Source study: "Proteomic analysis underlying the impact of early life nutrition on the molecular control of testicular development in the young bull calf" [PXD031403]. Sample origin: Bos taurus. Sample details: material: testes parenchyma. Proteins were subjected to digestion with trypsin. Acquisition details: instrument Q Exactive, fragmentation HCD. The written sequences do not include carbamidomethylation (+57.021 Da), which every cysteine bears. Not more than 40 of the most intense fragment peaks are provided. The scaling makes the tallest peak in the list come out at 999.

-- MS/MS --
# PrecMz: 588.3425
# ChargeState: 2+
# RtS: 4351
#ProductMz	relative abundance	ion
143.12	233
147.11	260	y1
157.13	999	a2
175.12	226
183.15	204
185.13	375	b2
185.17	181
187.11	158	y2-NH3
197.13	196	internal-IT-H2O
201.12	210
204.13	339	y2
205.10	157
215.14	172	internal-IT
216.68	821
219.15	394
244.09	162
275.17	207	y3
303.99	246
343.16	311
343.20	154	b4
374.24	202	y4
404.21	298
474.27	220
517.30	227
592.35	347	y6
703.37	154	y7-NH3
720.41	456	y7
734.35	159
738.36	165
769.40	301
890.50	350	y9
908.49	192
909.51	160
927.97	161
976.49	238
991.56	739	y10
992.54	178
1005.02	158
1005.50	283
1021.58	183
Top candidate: AITGIQAFVAGK, 99%
Modifications: none
Formula: C54H90N14O15
Theoretical neutral mass: 1174.6710 Da
Mass error: -0.5 ppm
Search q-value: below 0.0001
From protein: Glutaryl-CoA dehydrogenase, mitochondrial (GCDH, Q2KHZ9)
Location: 427-438
Species: Bos taurus
Precursor neutral mass: 1174.670 Da
Order taken from the database: A1-I2, A7-F8